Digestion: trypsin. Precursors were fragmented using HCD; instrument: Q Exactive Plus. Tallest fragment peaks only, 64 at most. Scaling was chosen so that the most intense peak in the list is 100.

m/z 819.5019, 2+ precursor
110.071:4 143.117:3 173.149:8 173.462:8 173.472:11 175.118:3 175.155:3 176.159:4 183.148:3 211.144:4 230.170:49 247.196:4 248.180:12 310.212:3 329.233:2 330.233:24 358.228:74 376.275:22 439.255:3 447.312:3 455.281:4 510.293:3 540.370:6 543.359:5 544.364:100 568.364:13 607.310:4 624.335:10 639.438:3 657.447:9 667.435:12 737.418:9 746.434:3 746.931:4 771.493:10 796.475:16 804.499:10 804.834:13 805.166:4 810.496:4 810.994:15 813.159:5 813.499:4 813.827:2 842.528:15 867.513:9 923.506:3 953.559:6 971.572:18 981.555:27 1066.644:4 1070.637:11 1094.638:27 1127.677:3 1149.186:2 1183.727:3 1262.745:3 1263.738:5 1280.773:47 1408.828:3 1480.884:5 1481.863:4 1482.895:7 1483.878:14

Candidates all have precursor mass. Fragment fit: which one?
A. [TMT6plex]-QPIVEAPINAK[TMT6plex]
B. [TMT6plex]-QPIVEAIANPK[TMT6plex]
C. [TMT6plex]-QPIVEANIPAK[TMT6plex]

Choose C, [TMT6plex]-QPIVEANIPAK[TMT6plex]. In terms of matched b and y ions, the counts are 15 for A, 14 for B and 18 for C.

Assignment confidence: confident, 99%
Identified fragments:
- internal PI-CO, 183.15
- internal PI, 211.14
- cleaved tag, 230.17
- internal PIV, 310.21
- a1, 330.23
- b1, 358.23
- y1, 376.28
- internal PIVE, 439.26
- y2, 447.31
- b2, 455.28
- internal PIVEA, 510.29
- a3, 540.37
- y3, 544.36
- b3, 568.36
- internal PIVEAN, 624.34
- y4-H2O, 639.44
- y4, 657.45
- b4, 667.44
- y5, 771.49
- b5, 796.48
- precursor-H2O²⁺, 810.50
- precursor-NH3²⁺, 810.99
- y6, 842.53
- b6, 867.51
- y7-H2O, 953.56
- y7, 971.57
- b7, 981.56
- a8, 1066.64
- y8, 1070.64
- b8, 1094.64
- y9, 1183.73
- y10-NH3, 1263.74
- y10, 1280.77